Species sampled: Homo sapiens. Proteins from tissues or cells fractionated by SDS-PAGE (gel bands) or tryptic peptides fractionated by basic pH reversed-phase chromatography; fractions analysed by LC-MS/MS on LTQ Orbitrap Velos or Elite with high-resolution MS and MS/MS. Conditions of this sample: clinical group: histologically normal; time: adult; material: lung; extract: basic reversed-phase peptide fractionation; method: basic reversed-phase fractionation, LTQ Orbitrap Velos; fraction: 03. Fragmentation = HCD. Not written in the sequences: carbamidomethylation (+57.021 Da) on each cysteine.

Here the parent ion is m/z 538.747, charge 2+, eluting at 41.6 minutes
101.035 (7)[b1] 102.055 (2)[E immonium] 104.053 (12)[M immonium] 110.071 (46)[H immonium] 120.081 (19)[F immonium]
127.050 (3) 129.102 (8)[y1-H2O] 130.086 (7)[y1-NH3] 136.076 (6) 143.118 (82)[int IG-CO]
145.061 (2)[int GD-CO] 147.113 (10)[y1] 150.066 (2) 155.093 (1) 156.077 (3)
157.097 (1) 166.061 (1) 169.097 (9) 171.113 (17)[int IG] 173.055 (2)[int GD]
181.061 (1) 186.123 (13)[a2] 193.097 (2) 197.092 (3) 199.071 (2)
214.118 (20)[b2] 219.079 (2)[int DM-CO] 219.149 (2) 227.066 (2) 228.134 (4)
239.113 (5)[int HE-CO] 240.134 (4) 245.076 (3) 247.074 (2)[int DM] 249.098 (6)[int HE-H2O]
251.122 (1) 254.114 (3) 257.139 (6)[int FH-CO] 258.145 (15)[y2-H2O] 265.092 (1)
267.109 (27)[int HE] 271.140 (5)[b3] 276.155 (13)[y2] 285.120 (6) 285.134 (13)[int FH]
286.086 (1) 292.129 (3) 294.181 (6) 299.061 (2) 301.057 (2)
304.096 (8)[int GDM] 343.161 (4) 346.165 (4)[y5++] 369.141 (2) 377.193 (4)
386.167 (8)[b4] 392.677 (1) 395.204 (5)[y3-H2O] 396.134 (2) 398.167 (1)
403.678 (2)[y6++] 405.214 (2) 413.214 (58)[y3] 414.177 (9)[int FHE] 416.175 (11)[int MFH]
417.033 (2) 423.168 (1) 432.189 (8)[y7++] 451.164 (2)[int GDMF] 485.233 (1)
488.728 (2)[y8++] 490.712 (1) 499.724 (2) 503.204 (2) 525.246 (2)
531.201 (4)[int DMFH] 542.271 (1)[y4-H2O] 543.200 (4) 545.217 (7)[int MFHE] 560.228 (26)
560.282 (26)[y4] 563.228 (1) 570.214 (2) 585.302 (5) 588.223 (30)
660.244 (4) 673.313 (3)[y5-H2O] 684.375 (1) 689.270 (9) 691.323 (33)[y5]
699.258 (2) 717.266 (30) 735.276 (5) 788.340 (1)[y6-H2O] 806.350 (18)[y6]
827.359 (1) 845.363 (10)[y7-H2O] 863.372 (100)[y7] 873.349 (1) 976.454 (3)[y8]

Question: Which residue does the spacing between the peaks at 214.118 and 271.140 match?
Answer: Subtraction gives 57.022, which matches the residue mass of glycine (G) (57.021).

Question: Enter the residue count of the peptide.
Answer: It has 9 residues.

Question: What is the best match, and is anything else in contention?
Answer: (carb)-GIGDMFHEK 0.99